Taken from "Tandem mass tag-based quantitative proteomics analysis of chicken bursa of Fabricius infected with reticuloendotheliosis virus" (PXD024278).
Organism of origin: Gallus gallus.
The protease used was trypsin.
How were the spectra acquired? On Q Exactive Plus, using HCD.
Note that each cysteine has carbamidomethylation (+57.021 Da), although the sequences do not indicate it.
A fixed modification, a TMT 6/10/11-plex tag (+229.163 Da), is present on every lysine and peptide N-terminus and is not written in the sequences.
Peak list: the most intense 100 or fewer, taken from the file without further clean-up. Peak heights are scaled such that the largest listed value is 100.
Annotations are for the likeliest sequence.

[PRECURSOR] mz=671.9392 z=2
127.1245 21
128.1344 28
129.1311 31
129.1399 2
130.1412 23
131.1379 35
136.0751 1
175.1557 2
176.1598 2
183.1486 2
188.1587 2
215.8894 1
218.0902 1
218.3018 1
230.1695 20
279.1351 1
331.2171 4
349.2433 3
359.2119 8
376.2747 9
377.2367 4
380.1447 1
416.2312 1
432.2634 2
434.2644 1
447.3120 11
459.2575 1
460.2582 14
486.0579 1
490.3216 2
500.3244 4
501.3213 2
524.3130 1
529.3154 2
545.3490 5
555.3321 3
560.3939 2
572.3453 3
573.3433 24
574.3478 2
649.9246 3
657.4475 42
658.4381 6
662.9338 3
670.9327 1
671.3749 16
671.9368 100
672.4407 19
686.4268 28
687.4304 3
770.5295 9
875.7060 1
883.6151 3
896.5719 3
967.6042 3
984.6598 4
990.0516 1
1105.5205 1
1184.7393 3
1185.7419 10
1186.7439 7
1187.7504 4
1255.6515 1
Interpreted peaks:
376.2747: y1
447.3120: y2
560.3939: y3
657.4475: y4
770.5295: y5
883.6151: y6
984.6598: y7
359.2119: b1
460.2582: b2
573.3433: b3
686.4268: b4
967.6042: b7
555.3321: b3-H2O
331.2171: a1
432.2634: a2
545.3490: a3
662.9338: precursor-H2O++
671.9368: precursor++
230.1695: intact tag
127.1245: tag reporter
128.1344: tag reporter
129.1311: tag reporter
129.1399: tag reporter
130.1412: tag reporter
131.1379: tag reporter
574.3478: b3 M+1
672.4407: precursor++ M+1
687.4304: b4 M+1
Rank 1: ETLLPIAK (0.99)
Modified residues: only the fixed ones; Precursor mass error: +0.1 ppm; Intensity explained: 82%; Bond coverage: 7 of 7; Precursor neutral mass: 1341.864 Da; Order not fixed by the main ion series: none